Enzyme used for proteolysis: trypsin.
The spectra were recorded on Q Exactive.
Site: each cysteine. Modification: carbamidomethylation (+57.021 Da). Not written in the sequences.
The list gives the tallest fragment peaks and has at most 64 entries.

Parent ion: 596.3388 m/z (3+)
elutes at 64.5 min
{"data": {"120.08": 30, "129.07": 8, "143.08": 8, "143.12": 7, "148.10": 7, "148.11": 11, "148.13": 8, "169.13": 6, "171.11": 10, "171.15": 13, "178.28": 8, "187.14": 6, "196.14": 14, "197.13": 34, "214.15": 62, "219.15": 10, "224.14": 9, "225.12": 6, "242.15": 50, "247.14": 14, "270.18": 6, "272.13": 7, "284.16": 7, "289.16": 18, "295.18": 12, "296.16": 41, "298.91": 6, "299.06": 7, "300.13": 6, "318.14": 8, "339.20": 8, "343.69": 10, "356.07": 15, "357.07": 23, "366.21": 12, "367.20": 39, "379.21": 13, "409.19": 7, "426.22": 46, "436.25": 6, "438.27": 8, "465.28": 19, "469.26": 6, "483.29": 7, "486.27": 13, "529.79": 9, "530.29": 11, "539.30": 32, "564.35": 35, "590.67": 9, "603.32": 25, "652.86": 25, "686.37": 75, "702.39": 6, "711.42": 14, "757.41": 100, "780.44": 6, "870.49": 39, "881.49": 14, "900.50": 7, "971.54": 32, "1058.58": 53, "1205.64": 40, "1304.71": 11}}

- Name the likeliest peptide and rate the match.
  QIAAVVFSTLAFIHNR, almost certain, 99%

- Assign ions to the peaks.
  imm. F 120.08
int(AA) 143.08
int(AV-CO) 143.12
int(AV) 171.11
a2 214.15
int(VF-CO) 219.15
b2-H2O 224.14
b2-NH3 225.12
b2 242.15
int(VF) 247.14
int(AVV) 270.18
y2-NH3 272.13
y2 289.16
b3-H2O 295.18
b3-NH3 296.16
y5 2+ 343.69
b4-H2O 366.21
b4-NH3 367.20
y6 2+ 379.21
y3-NH3 409.19
y3 426.22
b5-H2O 465.28
int(AFIH) 469.26
b5 483.29
y8 2+ 486.27
y9 2+ 529.79
y9 2+ iso1 530.29
y4 539.30
b6-H2O 564.35
y10 2+ 603.32
y11 2+ 652.86
y5 686.37
y12 2+ 702.39
b7-H2O 711.42
y6 757.41
y7 870.49
y8 971.54
y9 1058.58
y10 1205.64
y11 1304.71